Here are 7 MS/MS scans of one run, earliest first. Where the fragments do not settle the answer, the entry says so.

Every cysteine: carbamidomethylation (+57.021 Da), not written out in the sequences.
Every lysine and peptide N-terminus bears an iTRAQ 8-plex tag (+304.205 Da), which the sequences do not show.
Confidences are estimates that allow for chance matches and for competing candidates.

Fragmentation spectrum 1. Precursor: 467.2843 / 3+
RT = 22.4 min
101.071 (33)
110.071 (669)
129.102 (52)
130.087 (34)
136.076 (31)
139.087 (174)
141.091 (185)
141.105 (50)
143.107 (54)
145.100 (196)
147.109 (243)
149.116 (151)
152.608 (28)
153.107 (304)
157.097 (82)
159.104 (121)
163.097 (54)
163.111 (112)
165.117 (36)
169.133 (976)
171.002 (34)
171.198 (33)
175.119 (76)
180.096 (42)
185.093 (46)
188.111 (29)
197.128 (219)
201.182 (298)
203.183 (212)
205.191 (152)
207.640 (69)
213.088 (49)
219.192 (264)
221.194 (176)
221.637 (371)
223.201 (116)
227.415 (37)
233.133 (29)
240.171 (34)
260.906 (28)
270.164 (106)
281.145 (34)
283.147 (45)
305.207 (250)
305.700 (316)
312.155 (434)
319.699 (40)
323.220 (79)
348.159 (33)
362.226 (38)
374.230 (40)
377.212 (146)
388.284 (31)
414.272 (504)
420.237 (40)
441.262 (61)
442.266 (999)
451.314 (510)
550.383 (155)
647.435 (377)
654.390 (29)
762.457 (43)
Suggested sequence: HPVDPVK [secure, 98%]
Calculated monoisotopic mass: 1398.8445 Da
Precursor mass error: -9.5 ppm
Ion assignments: 442.266 b1, 110.071 Imm-H, 451.314 y1, 414.272 a1, 312.155 internal PVD, 647.435 y3, 221.637 b1^2+, 550.383 y2, 377.212 b4^2+, 270.164 b2^2+, 762.457 y4, 319.699 b3^2+

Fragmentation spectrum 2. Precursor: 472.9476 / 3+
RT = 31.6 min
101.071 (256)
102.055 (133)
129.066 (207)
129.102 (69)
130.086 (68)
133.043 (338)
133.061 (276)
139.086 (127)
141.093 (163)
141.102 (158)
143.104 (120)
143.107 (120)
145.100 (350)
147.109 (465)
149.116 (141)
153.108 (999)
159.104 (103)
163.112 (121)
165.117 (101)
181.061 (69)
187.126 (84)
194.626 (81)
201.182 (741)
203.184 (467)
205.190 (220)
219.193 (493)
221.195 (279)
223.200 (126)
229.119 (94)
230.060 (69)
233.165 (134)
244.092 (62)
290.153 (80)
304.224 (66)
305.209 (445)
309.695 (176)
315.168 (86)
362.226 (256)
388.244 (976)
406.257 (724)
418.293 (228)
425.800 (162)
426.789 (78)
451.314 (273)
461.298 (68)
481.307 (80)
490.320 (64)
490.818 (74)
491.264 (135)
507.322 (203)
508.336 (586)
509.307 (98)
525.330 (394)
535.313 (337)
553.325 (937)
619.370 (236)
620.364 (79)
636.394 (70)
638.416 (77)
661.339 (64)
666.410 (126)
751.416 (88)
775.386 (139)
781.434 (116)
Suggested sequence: TFIDQGK [secure, 99%]
Calculated monoisotopic mass: 1415.8234 Da
Precursor mass error: -1.7 ppm
Ion assignments: 553.325 b2, 406.257 b1, 508.336 y2, 305.209 intact tag, 525.330 a2, 535.313 b2-H2O, 451.314 y1, 101.071 Imm-Q, 619.370 y3-NH3, 666.410 b3, 781.434 b4, 751.416 y4, 638.416 a3, 636.394 y3

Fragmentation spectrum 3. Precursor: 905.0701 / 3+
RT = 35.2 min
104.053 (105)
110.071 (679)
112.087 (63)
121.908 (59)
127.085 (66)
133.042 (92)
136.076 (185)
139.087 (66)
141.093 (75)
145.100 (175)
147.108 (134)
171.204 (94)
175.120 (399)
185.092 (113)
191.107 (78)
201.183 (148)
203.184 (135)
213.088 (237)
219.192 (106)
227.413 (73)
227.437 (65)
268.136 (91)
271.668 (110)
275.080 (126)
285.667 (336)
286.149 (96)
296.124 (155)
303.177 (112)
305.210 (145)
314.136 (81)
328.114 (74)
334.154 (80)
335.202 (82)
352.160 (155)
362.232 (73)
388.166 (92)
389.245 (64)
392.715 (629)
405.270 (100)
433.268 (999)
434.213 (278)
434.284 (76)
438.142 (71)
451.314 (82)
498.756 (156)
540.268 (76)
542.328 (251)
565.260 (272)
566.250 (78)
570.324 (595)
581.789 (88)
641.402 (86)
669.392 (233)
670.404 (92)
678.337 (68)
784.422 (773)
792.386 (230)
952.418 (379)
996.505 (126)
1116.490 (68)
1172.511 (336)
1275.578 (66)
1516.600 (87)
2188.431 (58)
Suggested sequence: QHVDPDTTGGNDGYCNLMMQR [secure, 99%]
Calculated monoisotopic mass: 2712.1997 Da
Precursor mass error: -4.1 ppm
Ion assignments: 433.268 b1, 784.422 b4, 110.071 Imm-H, 392.715 b4^2+, 570.324 b2, 175.120 y1, 952.418 y7, 1172.511 y9, 285.667 b2^2+, 434.213 y3, 565.260 y4, 542.328 a2, 213.088 internal DP, 669.392 b3, 792.386 y6, 136.076 Imm-Y, 498.756 b6^2+, 296.124 internal PDT-H2O, 352.160 internal HVD, 305.210 intact tag, 275.080 internal CN, 996.505 b6, 185.092 internal DP-CO, 303.177 y2, 104.053 Imm-M, 405.270 a1, 286.149 y2-NH3, 133.042 Imm-C(cam), 388.166 internal CNL, 641.402 a3, 335.202 b3^2+, 314.136 internal PDT, 540.268 b7-H2O^2+, 328.114 internal DPD, 438.142 internal YCN, 678.337 y5, 112.087 Imm-R-NH3

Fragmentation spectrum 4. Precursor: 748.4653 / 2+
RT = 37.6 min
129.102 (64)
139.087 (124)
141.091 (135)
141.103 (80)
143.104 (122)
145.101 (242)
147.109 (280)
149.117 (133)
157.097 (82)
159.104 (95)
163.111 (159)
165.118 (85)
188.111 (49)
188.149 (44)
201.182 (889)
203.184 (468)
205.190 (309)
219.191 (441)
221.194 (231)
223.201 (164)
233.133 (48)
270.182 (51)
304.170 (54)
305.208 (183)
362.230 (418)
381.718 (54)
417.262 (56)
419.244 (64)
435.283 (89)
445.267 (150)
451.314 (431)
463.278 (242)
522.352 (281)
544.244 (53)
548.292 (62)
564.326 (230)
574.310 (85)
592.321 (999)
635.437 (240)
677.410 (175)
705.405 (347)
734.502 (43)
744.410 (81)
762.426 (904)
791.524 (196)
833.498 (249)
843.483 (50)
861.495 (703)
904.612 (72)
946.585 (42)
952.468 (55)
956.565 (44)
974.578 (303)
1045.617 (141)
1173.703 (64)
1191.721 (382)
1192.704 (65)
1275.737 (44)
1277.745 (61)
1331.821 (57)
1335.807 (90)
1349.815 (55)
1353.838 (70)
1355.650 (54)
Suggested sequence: GTEIGVLAK [secure, 99%]
Calculated monoisotopic mass: 1494.9231 Da
Precursor mass error: -4.7 ppm
Ion assignments: 592.321 b3, 762.426 b5, 861.495 b6, 451.314 y1, 362.230 b1, 705.405 b4, 974.578 b7, 522.352 y2, 833.498 a6, 463.278 b2, 635.437 y3, 564.326 a3, 791.524 y5, 305.208 intact tag, 677.410 a4, 445.267 b2-H2O, 1045.617 b8, 435.283 a2, 574.310 b3-H2O, 157.097 internal GV, 744.410 b5-H2O, 904.612 y6, 129.102 internal GV-CO, 843.483 b6-H2O, 956.565 b7-H2O, 734.502 y4, 946.585 a7

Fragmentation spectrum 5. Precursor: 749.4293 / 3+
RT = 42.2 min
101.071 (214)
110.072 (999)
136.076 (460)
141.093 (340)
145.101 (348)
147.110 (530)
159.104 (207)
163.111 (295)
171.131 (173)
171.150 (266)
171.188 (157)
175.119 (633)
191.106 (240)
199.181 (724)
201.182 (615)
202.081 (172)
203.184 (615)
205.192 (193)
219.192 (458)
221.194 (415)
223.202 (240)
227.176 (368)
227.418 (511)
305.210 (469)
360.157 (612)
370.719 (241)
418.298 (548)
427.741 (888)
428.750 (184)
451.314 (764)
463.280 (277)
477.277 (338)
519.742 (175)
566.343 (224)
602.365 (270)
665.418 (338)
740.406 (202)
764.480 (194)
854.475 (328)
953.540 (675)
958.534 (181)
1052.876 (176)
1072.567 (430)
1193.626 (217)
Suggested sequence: IHGQNVPFDAVVVDK [secure, 99%]
Calculated monoisotopic mass: 2245.2680 Da
Precursor mass error: -0.9 ppm
Ion assignments: 110.072 Imm-H, 427.741 b5^2+, 451.314 y1, 953.540 b6, 360.157 internal PFD, 418.298 b1, 305.210 intact tag, 665.418 y3, 477.277 b6^2+, 854.475 b5, 370.719 b4^2+, 566.343 y2, 101.071 Imm-Q, 764.480 y4

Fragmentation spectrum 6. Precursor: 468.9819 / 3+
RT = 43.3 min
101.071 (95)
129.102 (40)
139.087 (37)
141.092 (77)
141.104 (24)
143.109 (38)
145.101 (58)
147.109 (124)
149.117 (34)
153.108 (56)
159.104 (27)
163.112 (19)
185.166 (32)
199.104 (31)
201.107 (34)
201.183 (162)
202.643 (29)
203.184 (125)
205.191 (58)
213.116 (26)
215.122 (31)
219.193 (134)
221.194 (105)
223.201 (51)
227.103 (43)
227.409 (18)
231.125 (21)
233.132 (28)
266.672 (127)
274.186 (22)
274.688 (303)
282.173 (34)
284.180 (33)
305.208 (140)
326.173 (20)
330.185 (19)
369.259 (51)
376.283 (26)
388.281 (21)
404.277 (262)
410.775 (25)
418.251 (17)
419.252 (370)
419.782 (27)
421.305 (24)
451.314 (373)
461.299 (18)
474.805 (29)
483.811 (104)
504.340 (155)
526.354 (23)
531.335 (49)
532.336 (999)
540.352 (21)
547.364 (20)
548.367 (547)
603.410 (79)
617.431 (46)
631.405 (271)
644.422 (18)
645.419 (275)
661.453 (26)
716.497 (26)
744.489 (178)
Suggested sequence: VQVILPK [favoured, 70%]; else NLIVIPK [outside chance, 25%]
The evidence is split between these peptides.
Ion assignments for the leading candidate: 532.336 b2, 548.367 y2, 451.314 y1, 274.688 y2^2+, 631.405 b3, 404.277 b1, 744.489 b4, 504.340 a2, 305.208 intact tag, 101.071 Imm-Q, 603.410 a3, 531.335 y2-NH3, 661.453 y3, 376.283 a1, 716.497 a4, 644.422 y3-NH3

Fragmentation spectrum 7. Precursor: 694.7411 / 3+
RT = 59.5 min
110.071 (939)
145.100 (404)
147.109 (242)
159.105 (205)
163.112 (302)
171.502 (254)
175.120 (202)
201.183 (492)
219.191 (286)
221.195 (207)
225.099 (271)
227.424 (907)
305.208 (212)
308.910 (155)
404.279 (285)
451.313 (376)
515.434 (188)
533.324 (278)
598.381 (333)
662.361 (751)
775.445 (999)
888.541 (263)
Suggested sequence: VEELITSAISHFK [secure, 99%]
Calculated monoisotopic mass: 2081.1982 Da
Precursor mass error: +1.6 ppm
Ion assignments: 775.445 b4, 110.071 Imm-H, 662.361 b3, 451.313 y1, 598.381 y2, 404.279 b1, 533.324 b2, 225.099 internal SH, 888.541 b5, 305.208 intact tag

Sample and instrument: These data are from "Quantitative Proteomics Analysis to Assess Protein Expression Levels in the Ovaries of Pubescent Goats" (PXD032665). Species: Capra hircus. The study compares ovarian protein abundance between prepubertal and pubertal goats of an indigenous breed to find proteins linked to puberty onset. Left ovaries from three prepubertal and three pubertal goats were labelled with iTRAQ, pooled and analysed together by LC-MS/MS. Recorded for this sample: strain: Anhui white goat; material: ovary; itraq mix: prepubertal and pubertal ovaries. The peptides come from proteins digested with trypsin. Measured on Q Exactive HF.